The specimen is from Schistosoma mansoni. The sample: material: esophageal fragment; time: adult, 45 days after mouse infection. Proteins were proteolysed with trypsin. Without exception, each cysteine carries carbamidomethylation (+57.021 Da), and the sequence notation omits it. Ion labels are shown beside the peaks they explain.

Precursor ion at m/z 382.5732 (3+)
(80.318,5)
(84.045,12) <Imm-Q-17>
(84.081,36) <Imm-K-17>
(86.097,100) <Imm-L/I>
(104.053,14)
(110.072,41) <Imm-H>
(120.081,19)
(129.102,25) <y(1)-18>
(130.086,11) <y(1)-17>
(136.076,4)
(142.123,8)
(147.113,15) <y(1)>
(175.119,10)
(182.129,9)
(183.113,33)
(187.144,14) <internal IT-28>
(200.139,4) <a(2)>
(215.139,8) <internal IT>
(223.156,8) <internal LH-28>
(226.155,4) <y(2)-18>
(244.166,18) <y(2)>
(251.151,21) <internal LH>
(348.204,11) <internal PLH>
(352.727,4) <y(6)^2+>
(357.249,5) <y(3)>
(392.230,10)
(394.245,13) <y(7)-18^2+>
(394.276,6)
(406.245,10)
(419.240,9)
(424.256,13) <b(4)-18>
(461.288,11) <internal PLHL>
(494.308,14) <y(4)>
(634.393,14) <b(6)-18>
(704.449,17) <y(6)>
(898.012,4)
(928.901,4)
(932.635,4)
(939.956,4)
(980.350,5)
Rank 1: QVITPLHLPK - 0.99
Chemical formula: C54H92N14O13 | Monoisotopic mass: 1144.6968 Da | Precursor mass error: +0.8 ppm | Source protein: Mannosyl-oligosaccharide glucosidase (A0A3Q0KDF2) | Position in protein: 103-112 | Protein's organism: Schistosoma mansoni | Observed mass: 1144.698 Da | Stretches of unproven order: Q1-T4, P5-L6